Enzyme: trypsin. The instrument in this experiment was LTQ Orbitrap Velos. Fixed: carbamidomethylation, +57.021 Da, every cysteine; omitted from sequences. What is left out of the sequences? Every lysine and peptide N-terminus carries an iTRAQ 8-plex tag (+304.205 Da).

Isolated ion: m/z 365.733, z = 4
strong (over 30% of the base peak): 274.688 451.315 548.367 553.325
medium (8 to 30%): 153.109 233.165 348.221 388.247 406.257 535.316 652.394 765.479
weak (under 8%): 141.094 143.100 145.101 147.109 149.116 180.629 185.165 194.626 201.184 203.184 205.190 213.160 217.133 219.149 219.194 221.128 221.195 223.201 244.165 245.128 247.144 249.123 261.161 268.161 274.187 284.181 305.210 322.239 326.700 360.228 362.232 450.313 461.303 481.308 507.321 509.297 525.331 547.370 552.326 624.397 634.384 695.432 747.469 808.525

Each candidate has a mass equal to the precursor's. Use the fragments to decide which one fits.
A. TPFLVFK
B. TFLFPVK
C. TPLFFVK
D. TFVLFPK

D

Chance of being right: 99%
Marked peaks:
ion	m/z
internal-VL-CO	185.165
internal-VL	213.160
internal-FP-CO	217.133
internal-FV-CO	219.149
internal-FP	245.128
internal-FV	247.144
y2++	274.688
cleaved tag	305.210
y3++	348.221
internal-FVL	360.228
b1	406.257
y1	451.315
a2	525.331
b2-H2O	535.316
y2	548.367
b2	553.325
a3	624.397
b3-H2O	634.384
b3	652.394
y3	695.432
b4-H2O	747.469
b4	765.479
y4	808.525